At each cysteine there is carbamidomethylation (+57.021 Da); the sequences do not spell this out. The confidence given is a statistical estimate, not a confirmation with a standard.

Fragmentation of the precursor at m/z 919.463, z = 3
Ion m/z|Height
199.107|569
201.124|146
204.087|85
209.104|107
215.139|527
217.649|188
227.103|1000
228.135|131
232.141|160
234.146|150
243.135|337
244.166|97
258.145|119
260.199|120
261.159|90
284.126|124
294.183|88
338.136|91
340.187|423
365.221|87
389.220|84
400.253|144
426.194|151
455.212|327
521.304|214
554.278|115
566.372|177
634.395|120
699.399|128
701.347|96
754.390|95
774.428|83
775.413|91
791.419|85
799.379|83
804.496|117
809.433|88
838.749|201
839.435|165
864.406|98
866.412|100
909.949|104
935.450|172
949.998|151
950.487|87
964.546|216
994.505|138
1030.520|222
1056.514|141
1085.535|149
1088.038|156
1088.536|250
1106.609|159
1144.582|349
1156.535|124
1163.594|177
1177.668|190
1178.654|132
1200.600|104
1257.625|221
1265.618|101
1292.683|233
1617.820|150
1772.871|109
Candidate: IEPELDGSAQVTSHDASTNGLINFIK, 0.99
Formula: C119H190N32O43
Calculated mass: 2755.3665 Da
Explained intensity: 41%
From protein: Glucose-6-phosphate isomerase (GPI, P06744)
Taxon: Homo sapiens
Measured neutral mass: 2755.367 Da
Fragment assignments: 215.139: a2+; 243.135: b2+; 260.199: y2+; 261.159: y4++; 340.187: b3+; 455.212: int. PELD; 521.304: y4+; 634.395: y5+; 804.496: y7+; 838.749: y24+++; 949.998: y18-NH3++; 1030.520: y20++; 1088.038: y21++; 1088.536: y21++ iso1; 1106.609: y10+; 1144.582: y22++; 1177.668: y11+; 1200.600: y23-NH3++; 1257.625: y24++; 1292.683: y12+; 1617.820: y15+

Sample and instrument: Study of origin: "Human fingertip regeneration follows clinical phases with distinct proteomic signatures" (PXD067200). The sample material stems from Homo sapiens. Sample details: material: wound fluid; clinical group: fingertip amputation wound; treatment: silicone finger cap. Digestion protease: trypsin. The instrument was Q Exactive HF.